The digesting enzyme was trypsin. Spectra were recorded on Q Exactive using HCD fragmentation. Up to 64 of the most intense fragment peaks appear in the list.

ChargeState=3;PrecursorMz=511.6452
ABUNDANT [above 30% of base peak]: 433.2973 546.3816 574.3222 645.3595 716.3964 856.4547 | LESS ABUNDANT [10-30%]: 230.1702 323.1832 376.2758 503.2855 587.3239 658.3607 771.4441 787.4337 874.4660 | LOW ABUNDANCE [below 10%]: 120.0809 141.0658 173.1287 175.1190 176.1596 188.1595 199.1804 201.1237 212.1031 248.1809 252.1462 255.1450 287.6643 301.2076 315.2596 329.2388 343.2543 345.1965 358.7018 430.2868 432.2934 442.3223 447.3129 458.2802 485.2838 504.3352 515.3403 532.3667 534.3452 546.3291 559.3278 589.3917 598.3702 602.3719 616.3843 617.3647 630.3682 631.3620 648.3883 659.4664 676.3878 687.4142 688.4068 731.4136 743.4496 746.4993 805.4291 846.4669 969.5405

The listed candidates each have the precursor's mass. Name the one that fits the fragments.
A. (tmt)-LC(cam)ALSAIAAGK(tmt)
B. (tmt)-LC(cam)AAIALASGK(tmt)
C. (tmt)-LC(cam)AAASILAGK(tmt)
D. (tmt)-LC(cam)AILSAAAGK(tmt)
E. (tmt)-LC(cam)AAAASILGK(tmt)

E, peptide (tmt)-LC(cam)AAAASILGK(tmt).

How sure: confident
Peak labels: 376.2758 -> y1; 433.2973 -> y2; 546.3816 -> y3; 659.4664 -> y4; 746.4993 -> y5; 343.2543 -> b1; 503.2855 -> b2; 574.3222 -> b3; 645.3595 -> b4; 716.3964 -> b5; 787.4337 -> b6; 874.4660 -> b7; 587.3239 -> y10-NH3(2+); 856.4547 -> b7-H2O; 969.5405 -> b8-H2O; 315.2596 -> a1; 546.3291 -> a3; 617.3647 -> a4; 846.4669 -> a7; 173.1287 -> int. SI-CO; 201.1237 -> int. SI; 230.1702 -> tag ion